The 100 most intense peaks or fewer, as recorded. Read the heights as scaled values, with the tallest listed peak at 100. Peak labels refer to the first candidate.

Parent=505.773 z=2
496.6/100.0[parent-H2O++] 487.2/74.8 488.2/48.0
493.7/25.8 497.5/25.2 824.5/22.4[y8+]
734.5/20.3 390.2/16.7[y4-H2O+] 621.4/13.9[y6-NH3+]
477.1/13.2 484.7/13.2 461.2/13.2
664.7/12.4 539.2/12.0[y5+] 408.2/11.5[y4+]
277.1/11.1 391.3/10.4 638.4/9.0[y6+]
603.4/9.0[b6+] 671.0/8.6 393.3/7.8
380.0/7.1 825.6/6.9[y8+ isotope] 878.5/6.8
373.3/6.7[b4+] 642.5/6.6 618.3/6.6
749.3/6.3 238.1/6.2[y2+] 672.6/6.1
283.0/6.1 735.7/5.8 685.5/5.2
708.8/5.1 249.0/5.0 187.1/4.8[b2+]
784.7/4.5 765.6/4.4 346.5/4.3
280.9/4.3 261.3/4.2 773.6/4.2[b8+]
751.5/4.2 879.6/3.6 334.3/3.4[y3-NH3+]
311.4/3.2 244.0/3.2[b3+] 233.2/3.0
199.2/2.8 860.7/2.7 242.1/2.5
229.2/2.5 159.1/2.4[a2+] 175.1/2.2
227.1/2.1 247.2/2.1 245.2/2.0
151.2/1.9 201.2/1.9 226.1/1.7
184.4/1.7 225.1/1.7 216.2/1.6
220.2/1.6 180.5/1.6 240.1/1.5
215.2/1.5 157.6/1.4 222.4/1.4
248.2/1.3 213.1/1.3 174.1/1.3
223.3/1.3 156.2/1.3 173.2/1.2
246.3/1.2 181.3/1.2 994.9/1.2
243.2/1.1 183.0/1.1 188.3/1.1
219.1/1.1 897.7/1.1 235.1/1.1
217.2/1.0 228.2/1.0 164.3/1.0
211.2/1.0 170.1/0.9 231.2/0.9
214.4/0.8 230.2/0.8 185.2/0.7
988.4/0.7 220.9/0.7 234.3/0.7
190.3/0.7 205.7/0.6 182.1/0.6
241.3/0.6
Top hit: SVGEVMGIGR[Label:13C(6)], 99%
Mods: a heavy SILAC label on R10 | Calculated monoisotopic mass: 1009.5322 Da | Cleavages seen: 6 of 9 | Neutral mass: 1009.531 Da | Order not shown by the fragments: S1-V2, G7-I8, G9-R10

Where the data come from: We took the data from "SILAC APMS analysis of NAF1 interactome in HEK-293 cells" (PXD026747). Sampled organism(s): Homo sapiens. Experimental condition: strain: Flp-In T-REx 293; material: cells; time: 3 h induction. The protein sample was treated with trypsin for digestion. Analysis was carried out on LTQ Orbitrap Elite. Fragment m/z values are accurate only to about 0.5.